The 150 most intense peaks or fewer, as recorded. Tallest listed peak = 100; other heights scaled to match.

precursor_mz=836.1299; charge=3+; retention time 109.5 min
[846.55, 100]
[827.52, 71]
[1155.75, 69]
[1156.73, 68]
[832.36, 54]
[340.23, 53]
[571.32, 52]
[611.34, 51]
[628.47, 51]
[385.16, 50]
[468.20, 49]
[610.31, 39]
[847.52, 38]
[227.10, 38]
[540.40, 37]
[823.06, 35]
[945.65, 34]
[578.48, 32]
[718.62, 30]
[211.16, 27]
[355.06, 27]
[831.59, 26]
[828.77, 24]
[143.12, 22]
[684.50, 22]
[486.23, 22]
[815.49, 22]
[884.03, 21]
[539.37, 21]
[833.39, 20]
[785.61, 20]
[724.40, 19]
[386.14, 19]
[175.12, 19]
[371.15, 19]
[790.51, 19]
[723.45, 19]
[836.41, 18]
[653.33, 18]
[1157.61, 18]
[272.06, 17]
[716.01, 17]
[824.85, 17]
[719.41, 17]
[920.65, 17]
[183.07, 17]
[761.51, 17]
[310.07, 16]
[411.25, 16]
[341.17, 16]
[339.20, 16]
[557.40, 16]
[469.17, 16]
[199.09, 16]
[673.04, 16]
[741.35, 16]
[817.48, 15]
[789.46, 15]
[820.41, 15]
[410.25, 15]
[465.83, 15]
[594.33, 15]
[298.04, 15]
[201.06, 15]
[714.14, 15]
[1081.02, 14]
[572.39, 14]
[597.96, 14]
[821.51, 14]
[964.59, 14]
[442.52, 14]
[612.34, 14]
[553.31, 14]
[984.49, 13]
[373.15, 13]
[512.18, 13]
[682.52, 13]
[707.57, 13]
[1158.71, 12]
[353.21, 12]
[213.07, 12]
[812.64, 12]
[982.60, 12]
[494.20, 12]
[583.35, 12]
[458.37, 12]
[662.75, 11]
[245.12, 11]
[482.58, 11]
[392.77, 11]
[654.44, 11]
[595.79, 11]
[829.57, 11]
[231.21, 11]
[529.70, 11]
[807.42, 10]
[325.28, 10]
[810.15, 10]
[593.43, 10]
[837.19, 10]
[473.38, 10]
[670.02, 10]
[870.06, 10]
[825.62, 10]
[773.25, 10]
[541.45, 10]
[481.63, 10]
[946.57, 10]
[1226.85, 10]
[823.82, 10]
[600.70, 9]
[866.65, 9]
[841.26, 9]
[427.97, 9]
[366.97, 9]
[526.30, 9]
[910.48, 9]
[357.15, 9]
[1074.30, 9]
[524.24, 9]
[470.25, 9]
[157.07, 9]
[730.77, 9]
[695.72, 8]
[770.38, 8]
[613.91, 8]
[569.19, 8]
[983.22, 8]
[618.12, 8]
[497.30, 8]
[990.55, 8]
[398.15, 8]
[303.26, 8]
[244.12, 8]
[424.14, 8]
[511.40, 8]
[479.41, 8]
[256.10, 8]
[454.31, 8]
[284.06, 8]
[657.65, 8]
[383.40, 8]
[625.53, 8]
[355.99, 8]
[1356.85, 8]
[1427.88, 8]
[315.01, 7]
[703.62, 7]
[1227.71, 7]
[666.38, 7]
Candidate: AAETIAAIPELAEAPLVGAFWPIR
Match confidence: almost certain
PTMs: none
Chemical formula: C118H184N28O32
Monoisotopic mass: 2505.3631 Da
Backbone bonds with an ion: 17 of 23
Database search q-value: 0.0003
Source protein: 5-formyltetrahydrofolate cyclo-ligase (KEC54_13270, A0A2N9AS04)
Neutral mass: 2505.368 Da
Explained peaks: 143.12 is b2, 175.12 is y1, 244.12 is a3, 272.06 is b3, 373.15 is b4, 385.16 is y3, 424.14 is y7++, 486.23 is b5, 539.37 is b6-H2O, 557.40 is b6, 571.32 is y4, 572.39 is y4 13C, 578.48 is y10++, 610.31 is b7-H2O, 628.47 is b7, 714.14 is y13++, 718.62 is y5, 723.45 is b8-H2O, 741.35 is b8, 789.46 is y6, 846.55 is y7, 847.52 is y7 13C, 945.65 is y8, 946.57 is y8 13C, 1155.75 is y10, 1226.85 is y11, 1227.71 is y11 13C

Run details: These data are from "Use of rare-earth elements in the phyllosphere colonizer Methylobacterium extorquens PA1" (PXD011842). The biological material was derived from Methylorubrum extorquens PA1. The enzyme used for digestion was trypsin. Instrument = Orbitrap Fusion; fragmentation = HCD. MS2 resolution: low (0.5 m/z tolerance).